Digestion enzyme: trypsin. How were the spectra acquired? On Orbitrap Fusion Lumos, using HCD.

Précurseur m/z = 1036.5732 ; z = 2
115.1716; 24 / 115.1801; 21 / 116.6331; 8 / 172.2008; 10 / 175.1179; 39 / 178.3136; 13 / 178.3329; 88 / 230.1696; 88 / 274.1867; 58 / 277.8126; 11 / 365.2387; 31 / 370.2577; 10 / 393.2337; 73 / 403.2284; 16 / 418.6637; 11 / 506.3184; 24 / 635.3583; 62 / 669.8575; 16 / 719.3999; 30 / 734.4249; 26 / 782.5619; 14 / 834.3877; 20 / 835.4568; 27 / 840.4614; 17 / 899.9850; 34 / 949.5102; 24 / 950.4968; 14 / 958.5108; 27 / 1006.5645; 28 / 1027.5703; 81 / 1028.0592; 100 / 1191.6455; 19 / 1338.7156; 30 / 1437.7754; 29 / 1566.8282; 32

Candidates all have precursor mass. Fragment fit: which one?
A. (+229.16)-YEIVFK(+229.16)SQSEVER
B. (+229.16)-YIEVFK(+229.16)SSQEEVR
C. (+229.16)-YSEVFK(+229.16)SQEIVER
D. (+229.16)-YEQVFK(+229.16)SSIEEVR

B
Match counts for b and y ions: 14 for A, 18 for B, 6 for C and 8 for D.

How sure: very high
Annotation:
y1+ +R 175.1179
y2+ +V 274.1867
y3+ +E 403.2284
y7+ 834.3877
y8+ +K(+229.16) 1191.6455
y9+ +F 1338.7156
y9++ 669.8575
y10+ +V 1437.7754
y10++ 719.3999
y11+ +E 1566.8282
y12++ +I 840.4614
b1+ +(+229.16)-Y 393.2337
b2+ +I 506.3184
b3+ +E 635.3583
b4+ +V 734.4249
b10++ 835.4568
b11++ +E 899.9850
b12++ +V 949.5102
a1+ 365.2387
p-H2O++ 1027.5703
p-NH3++ 1028.0592
tag ion 230.1696